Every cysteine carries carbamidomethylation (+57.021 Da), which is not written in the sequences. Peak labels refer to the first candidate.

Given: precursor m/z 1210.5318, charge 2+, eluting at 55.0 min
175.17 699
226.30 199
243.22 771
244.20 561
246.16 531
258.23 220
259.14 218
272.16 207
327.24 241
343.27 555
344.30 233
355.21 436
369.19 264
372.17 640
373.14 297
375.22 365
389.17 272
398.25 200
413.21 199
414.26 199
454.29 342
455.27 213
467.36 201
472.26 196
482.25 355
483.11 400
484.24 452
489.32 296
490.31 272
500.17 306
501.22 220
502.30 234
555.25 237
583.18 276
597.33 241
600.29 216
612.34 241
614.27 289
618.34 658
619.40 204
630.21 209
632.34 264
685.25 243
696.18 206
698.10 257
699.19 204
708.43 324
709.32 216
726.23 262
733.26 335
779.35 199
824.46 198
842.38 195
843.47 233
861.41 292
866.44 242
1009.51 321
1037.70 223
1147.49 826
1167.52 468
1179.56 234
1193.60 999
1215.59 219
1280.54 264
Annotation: [(175.17, "y1"), (243.22, "b2"), (246.16, "y2"), (372.17, "b3"), (375.22, "y3"), (472.26, "a4 or y4-NH3"), (482.25, "b4-H2O"), (489.32, "y4"), (500.17, "b4"), (597.33, "b5-NH3"), (600.29, "y5-H2O"), (614.27, "b5"), (618.34, "y5"), (619.40, "y5 isotope"), (726.23, "b6-NH3"), (733.26, "y6"), (824.46, "b7-H2O"), (842.38, "b7"), (843.47, "y7-H2O"), (861.41, "y7")]
Likeliest peptide: LEEQNEVVAEAAEM(ox)QDENEAR (98%)
PTMs: oxidation on M14
Elemental formula: C96H154N28O43S
Theoretical neutral mass: 2419.0445 Da

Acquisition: Organism(s): Salmonella phage SPN3US. The sample: material: cells; medium: M9CA medium with glucose. Enzyme used for proteolysis: trypsin. Data acquired on Orbitrap Fusion Lumos. MS2 resolution: low (0.5 m/z tolerance).